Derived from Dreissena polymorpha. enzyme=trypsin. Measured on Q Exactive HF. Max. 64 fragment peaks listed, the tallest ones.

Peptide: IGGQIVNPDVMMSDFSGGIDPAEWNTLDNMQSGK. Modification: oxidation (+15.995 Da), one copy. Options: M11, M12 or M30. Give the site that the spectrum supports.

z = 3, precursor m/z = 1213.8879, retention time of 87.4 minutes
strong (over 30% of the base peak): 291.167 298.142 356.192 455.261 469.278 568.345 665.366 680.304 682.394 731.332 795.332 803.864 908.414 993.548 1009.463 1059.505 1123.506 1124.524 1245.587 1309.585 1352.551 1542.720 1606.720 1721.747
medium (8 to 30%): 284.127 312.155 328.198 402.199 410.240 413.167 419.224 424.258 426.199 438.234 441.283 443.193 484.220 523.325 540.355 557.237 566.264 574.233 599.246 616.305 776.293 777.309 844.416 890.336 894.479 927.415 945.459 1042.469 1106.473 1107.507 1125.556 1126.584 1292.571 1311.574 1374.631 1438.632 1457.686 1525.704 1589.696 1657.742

It is on M30, making the peptide IGGQIVNPDVMMSDFSGGIDPAEWNTLDNM[+15.9949]QSGK. Agreement with y7 at 795.332, y10 at 1123.506 and y14 at 1606.720 is found for M30 but not for M12. M30, not M11, is consistent with y7 at 795.332, y10 at 1123.506 and y14 at 1606.720.

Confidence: almost certain
Assignments:
291.167	y3
419.224	y4
566.264	y5
680.304	y6
795.332	y7
908.414	y8
1009.463	y9
1123.506	y10
1309.585	y11
1438.632	y12
1606.720	y14
803.864	y14++
1721.747	y15
356.192	b4
469.278	b5
568.345	b6
682.394	b7
894.479	b9
993.548	b10
1457.686	b14
402.199	y4-NH3
616.305	y6-CH4SO
731.332	y7-CH4SO
844.416	y8-CH4SO
1059.505	y10-CH4SO
1106.473	y10-NH3
1245.587	y11-CH4SO
1292.571	y11-NH3
1374.631	y12-CH4SO
1542.720	y14-CH4SO
1589.696	y14-NH3
1657.742	y15-CH4SO
665.366	b7-NH3
328.198	a4
441.283	a5
540.355	a6
284.127	int DPA
298.142	int PAE
312.155	int PDV
413.167	int DPAE
424.258	int IVNP
426.199	int VNPD
443.193	int PDVM
455.261	int QIVN
484.220	int PAEW